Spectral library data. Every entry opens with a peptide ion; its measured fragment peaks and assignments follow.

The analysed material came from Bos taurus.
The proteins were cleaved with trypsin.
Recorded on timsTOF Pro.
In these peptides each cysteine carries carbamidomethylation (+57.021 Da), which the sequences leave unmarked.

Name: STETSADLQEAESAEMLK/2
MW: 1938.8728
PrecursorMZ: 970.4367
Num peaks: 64
275.108 5
296.124 4
300.111 10 b3-H2O
332.139 5 int. TET
371.161 5
397.206 4
401.158 5 b4-H2O
419.176 4 b4
421.181 4
457.721 4
476.215 4
490.209 4
506.203 7 b5
512.231 4
519.239 4
520.269 11 y4
532.216 4
541.213 4
542.177 4
559.229 18 b6-H2O
570.328 5
572.734 5
577.245 6 b6
593.629 4
602.239 4
616.296 4 y11-NH3++
658.301 6
668.285 4
678.339 13 y6
679.340 13
692.269 23 b7
738.603 5
757.332 4
761.862 8
770.313 6
787.338 12 b8-H2O
805.340 7 b8
806.341 7 b8 M+1
807.384 23 y7
811.869 7 y15++
812.377 7 y15++ M+1
813.879 4
852.438 4
878.425 16 y8
915.400 9 b9-H2O
931.398 4
933.403 10 b9
940.361 8
953.434 4
1007.473 14 y9
1008.463 14
1044.439 5 b10-H2O
1062.452 21 b10
1115.535 5
1135.516 13 y10
1187.532 4
1248.595 9 y11
1262.520 8 b12
1364.634 13
1681.678 4
1751.778 15 y16
1885.828 11
1921.834 22
1939.870 100
ID confidence: confident

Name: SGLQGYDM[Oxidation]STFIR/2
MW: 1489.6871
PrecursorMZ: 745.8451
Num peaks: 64
243.160 22
275.165 59
275.173 38
315.164 19
315.181 20
386.200 36 b4
415.179 18
425.725 19
435.266 31 y3
447.149 26
460.157 18
475.232 23
513.127 22
519.597 23
536.319 43 y4
544.267 22
554.626 18
559.648 20
573.610 18
577.596 23
578.280 24
581.078 26
597.703 24
599.760 68
605.727 18
608.270 70 y10-H2O++
608.455 22
609.765 20
617.276 72 y10++
617.608 28
619.776 19
622.198 18
623.351 40 y5
624.629 18
628.679 20
629.250 20
659.783 26
666.264 19
669.588 27
669.613 18
673.809 23
674.312 44
684.988 19
715.828 19
723.795 18
730.826 21
735.328 18
736.841 21 parent-H2O++
747.781 18
747.807 20
770.383 61 y6
841.383 18
885.412 94 y7
937.360 24 b9-H2O
944.455 27
952.353 22
1023.478 22
1032.435 23
1041.491 77 y9-CH4SO
1048.470 100 y8
1090.454 21
1105.467 19
1105.503 49 y9
1106.490 58
ID confidence: confident

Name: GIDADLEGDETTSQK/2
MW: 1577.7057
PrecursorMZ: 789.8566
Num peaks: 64
275.171 5 y2
284.110 12
286.139 24 b3
302.091 6
303.099 7
323.098 7
344.146 8
355.204 6
357.169 6
357.181 7 b4
359.121 24
415.183 24 int. IDAD
436.183 6
444.212 5
455.189 7
463.257 12 y4
472.199 22 b5
486.222 12
514.213 7
515.203 6
517.226 5
536.245 9
540.263 5
544.217 15
554.260 6 y10++
564.292 26 y5
565.220 6
567.272 6 b6-H2O
583.245 7
583.260 5
585.283 17 b6
587.280 5
602.244 8
612.270 8
631.253 5
638.288 13 y12-H2O++
658.263 7
669.305 5
686.333 5 a7
693.336 24 y6
695.803 13 y13-H2O++
696.307 14 b7-H2O
713.599 5
714.335 6 b7
744.350 8
763.842 9
764.315 5
800.286 7
808.373 14 y7
847.389 5 y8-H2O
865.389 70 y8
946.359 7
976.415 5 y9-H2O
994.432 100 y9
1029.396 7
1107.516 20 y10
1108.516 23 y10 M+1
1222.536 21 y11
1226.580 6
1294.569 8
1320.564 5
1409.627 5
1578.694 35
1579.644 19
ID confidence: confident

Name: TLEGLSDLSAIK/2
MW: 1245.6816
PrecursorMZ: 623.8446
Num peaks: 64
215.137 9 b2
288.107 7
301.185 6
303.203 5
322.784 9
327.243 9
341.140 6
351.161 6
358.143 7
383.192 9 b4-H2O
401.215 18
411.266 6
416.255 7
418.265 12 y4
427.178 8
444.682 6
445.206 5
446.214 5
457.207 5
459.723 7
465.719 5
478.761 5
480.705 10
486.742 6
487.668 5
490.199 10
491.699 9
506.689 7
513.216 9
516.148 7
516.278 16
529.690 6
531.351 9 y5
537.161 5
541.640 5
562.274 5
567.219 6
575.357 9
597.285 6
609.281 6
612.533 11
646.371 5 y6
662.355 5
663.341 31
714.455 5
733.403 32 y7
737.339 8
745.367 11
757.471 10
775.436 11
785.411 6
876.512 5
891.449 15
901.510 8
903.513 58 y9
906.510 6
932.405 6
1003.537 22
1014.529 7 y10-H2O
1015.551 6
1032.546 100 y10
1032.580 11
1042.917 7
1102.607 5
ID confidence: confident